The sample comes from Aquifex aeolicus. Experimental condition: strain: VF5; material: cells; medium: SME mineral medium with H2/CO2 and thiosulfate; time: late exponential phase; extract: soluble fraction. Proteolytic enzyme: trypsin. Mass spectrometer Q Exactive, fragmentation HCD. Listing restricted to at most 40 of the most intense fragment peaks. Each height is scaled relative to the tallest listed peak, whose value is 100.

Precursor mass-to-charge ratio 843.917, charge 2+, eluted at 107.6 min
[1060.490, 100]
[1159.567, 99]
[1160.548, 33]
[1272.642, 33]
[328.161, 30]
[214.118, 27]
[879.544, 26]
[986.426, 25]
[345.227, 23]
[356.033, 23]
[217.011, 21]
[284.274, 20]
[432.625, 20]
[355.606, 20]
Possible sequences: {"(cam)-VGNSLVEDDLQDVAR": "favoured"}
Observed mass: 1685.819 Da
Fragment ions: 214.118 (b2+); 328.161 (b3+); 345.227 (y3+); 1060.490 (y9+); 1159.567 (y10+); 1272.642 (y11+)